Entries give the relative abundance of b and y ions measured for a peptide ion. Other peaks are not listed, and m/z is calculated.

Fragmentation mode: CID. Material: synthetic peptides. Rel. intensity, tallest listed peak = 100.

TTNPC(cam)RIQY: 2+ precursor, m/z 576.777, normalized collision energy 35
182.081	12	y(1)
203.103	9	b(2)
290.166	1	y(4)++
310.140	8	y(2)
317.146	5	b(3)
365.669	2	b(6)++
370.181	2	y(5)++
414.198	3	b(4)
418.708	12	y(6)++
422.211	4	b(7)++
423.224	6	y(3)
475.729	60	y(7)++
486.240	100	b(8)++
579.325	1	y(4)
730.330	8	b(6)
739.356	3	y(5)
836.408	60	y(6)
843.414	19	b(7)
950.451	19	y(7)
971.473	13	b(8)
1051.499	1	y(8)

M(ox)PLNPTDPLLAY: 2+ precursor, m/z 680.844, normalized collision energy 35
245.095	3	b(2)
253.118	51	y(2)
358.180	4	b(3)
366.202	12	y(3)
472.222	10	b(4)
479.286	3	y(4)
569.275	7	b(5)
576.339	59	y(5)
670.323	6	b(6)
691.366	4	y(6)
785.350	33	b(7)
792.414	1	y(7)
882.403	1	b(8)
889.467	7	y(8)
995.487	50	b(9)
1003.509	5	y(9)
1108.571	100	b(10)
1116.594	1	y(10)
1179.608	33	b(11)

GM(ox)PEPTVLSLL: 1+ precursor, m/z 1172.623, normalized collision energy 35
332.218	1	y(3)
431.159	2	b(4)
445.302	1	y(4)
528.212	1	b(5)
544.370	3	y(5)
629.260	4	b(6)
645.418	1	y(6)
728.328	32	b(7)
742.471	34	y(7)
841.412	45	b(8)
871.513	1	y(8)
928.444	28	b(9)
968.566	77	y(9)
1041.529	100	b(10)
1115.602	1	y(10)

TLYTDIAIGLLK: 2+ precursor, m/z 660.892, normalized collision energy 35
215.139	16	b(2)
260.197	5	y(2)
364.257	1	y(7)++
373.281	8	y(3)
378.202	10	b(3)
430.302	27	y(4)
472.295	1	y(9)++
479.250	6	b(4)
543.386	18	y(5)
553.826	45	y(10)++
594.277	8	b(5)
610.368	1	y(11)++
614.424	23	y(6)
707.361	8	b(6)
727.508	13	y(7)
778.398	9	b(7)
842.535	24	y(8)
891.482	13	b(8)
943.582	44	y(9)
948.504	7	b(9)
1061.588	7	b(10)
1106.646	100	y(10)
1174.672	5	b(11)
1219.730	1	y(11)

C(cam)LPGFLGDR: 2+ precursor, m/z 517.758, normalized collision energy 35
175.119	2	y(1)
274.122	30	b(2)
290.146	1	y(2)
304.164	1	y(5)++
347.167	2	y(3)
371.175	1	b(3)
381.201	19	y(7)++
428.196	1	b(4)
437.743	1	y(8)++
460.251	4	y(4)
575.265	2	b(5)
607.320	1	y(5)
664.341	2	y(6)
688.349	2	b(6)
745.370	1	b(7)
761.394	100	y(7)
860.397	5	b(8)
874.478	1	y(8)

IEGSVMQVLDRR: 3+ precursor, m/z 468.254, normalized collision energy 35
166.114	6	y(2)++
175.119	1	y(1)
223.627	1	y(3)++
243.134	47	b(2)
280.169	1	y(4)++
300.155	2	b(3)
329.703	1	y(5)++
331.220	11	y(2)
387.187	1	b(4)
393.733	2	y(6)++
446.247	1	y(3)
486.256	1	b(5)
508.787	9	y(8)++
552.303	4	y(9)++
559.331	1	y(4)
580.814	5	y(10)++
614.821	1	b(11)++
617.296	1	b(6)
645.335	100	y(11)++
658.399	1	y(5)
745.355	1	b(7)
786.458	1	y(6)
844.423	1	b(8)
917.499	1	y(7)
957.507	1	b(9)
1072.534	3	b(10)

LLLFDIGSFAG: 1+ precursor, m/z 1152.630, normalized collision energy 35
438.198	1	y(5)
551.282	2	y(6)
602.355	7	b(5)
666.309	4	y(7)
715.439	11	b(6)
772.460	7	b(7)
813.378	7	y(8)
859.492	18	b(8)
926.462	3	y(9)
1006.561	58	b(9)
1039.546	5	y(10)
1077.598	100	b(10)

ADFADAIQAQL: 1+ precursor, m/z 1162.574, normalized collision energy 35
331.198	1	y(3)
334.140	1	b(3)
405.177	2	b(4)
459.256	9	y(4)
520.204	3	b(5)
572.340	5	y(5)
591.241	12	b(6)
643.377	3	y(6)
704.325	41	b(7)
758.404	2	y(7)
829.441	2	y(8)
832.384	38	b(8)
903.421	100	b(9)
976.510	4	y(9)
1031.479	97	b(10)
1091.537	1	y(10)